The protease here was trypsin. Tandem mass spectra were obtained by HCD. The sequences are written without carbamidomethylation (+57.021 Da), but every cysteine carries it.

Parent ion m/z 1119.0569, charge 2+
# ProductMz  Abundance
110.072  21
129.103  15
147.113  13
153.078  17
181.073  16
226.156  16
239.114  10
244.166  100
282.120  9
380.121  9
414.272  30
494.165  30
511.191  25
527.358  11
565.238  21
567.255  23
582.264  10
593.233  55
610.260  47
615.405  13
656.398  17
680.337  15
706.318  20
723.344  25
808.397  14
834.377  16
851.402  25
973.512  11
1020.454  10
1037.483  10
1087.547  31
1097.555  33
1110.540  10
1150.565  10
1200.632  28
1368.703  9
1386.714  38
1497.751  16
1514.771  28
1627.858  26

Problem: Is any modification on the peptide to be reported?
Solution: Yes. Modification list: carbamylation on the N-terminus.

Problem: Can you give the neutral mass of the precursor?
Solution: From (m/z − 1.00728) × 2 we get 2236.099 Da.

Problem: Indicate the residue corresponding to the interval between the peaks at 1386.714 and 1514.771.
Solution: Subtraction gives 128.057, which matches the residue mass of glutamine (Q) (128.059).

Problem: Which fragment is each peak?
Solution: y(1) (147.113), y(2) (244.166), y(4) (414.272), y(5) (527.358), y(6) (656.398), y(9) (973.512), y(10) (1087.547), y(11) (1200.632), y(12) (1386.714), y(13) (1514.771), y(14) (1627.858), b(1) (181.073), b(2) (282.120), b(4) (511.191), b(5) (610.260), b(6) (723.344), b(7) (851.402), b(8) (1037.483), b(9) (1150.565), y(1)-H2O (129.103), y(2)-H2O (226.156), y(12)-H2O (1368.703), y(13)-NH3 (1497.751), b(4)-NH3 (494.165), b(5)-NH3 (593.233), b(6)-NH3 (706.318), b(7)-NH3 (834.377), b(8)-NH3 (1020.454), a(1) (153.078), a(5) (582.264), prec-NH3²⁺ (1110.540), imm. H (110.072)

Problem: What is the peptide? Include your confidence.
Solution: [Carbamyl]-HTDNVIQWLNAMDEIGLPK (confidence 99%)